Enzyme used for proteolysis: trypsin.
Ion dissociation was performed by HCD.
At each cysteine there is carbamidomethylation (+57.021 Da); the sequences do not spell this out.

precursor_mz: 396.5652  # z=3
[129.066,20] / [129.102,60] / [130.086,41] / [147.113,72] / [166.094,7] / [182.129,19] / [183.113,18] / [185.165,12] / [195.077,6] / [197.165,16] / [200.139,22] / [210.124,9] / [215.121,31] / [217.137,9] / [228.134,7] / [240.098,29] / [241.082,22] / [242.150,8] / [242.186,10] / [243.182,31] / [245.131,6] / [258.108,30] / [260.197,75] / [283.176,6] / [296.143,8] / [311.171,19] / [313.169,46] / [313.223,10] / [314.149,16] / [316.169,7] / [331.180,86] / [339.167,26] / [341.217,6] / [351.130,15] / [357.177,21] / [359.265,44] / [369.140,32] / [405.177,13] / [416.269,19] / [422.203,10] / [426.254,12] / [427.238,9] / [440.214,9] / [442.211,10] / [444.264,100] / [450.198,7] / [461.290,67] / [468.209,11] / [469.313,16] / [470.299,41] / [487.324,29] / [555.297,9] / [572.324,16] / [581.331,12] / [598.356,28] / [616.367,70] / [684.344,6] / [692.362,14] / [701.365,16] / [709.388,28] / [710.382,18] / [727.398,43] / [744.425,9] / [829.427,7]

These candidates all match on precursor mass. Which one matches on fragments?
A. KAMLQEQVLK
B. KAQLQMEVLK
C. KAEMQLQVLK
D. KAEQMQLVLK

KAMLQEQVLK, choice A. b and y ions matched: 13 for A, 5 for B, 7 for C and 5 for D.

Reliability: very strong
Peak annotations: 129.10 is y1-H2O, 130.09 is y1-NH3, 147.11 is y1, 166.09 is b3++, 182.13 is b2-H2O, 183.11 is b2-NH3, 200.14 is b2, 217.14 is internal ML-CO, 228.13 is internal QV, 240.10 is internal QE-H2O, 242.15 is internal LQ, 242.19 is y2-H2O, 245.13 is internal ML, 258.11 is internal QE, 260.20 is y2, 313.17 is b3-H2O, 316.17 is internal AML, 331.18 is b3, 339.17 is internal EQV-H2O, 341.22 is internal QVL, 357.18 is internal EQV, 359.27 is y3, 416.27 is a4, 426.25 is b4-H2O, 427.24 is b4-NH3, 444.26 is b4, 469.31 is y4-H2O, 470.30 is y4-NH3, 487.32 is y4, 555.30 is b5-NH3, 572.32 is b5, 598.36 is y5-H2O, 616.37 is y5, 684.34 is b6-NH3, 701.37 is b6, 727.40 is y6-NH3, 744.43 is y6, 829.43 is b7